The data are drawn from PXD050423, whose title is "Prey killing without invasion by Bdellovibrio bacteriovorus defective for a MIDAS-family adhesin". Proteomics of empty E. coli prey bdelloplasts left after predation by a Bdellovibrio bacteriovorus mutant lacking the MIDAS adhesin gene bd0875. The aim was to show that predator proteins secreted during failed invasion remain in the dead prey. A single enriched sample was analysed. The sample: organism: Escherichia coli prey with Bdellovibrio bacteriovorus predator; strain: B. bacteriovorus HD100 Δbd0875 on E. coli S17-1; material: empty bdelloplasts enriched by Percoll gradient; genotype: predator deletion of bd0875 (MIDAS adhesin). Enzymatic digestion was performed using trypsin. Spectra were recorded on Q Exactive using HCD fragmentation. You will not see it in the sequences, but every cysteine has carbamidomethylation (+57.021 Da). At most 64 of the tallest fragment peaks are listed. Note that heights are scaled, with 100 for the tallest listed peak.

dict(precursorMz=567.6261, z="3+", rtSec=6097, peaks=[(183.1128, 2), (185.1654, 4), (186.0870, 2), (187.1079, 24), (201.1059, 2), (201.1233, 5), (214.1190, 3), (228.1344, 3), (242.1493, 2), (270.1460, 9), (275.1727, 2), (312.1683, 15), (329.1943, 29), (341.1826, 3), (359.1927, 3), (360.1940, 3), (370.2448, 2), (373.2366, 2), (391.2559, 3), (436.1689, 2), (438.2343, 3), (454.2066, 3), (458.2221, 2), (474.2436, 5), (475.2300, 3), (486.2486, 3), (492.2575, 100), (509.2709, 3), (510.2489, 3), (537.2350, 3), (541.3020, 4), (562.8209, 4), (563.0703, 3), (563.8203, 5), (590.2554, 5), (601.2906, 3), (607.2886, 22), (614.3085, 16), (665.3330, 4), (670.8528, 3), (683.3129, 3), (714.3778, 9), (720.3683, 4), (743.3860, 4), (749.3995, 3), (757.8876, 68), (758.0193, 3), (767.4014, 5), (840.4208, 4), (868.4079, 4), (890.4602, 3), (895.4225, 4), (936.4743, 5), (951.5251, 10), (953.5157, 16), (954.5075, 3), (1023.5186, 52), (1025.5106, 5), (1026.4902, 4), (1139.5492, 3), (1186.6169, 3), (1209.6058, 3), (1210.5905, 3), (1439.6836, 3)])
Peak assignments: no ion series assigned
Call: unknown
Measured neutral mass: 1699.856 Da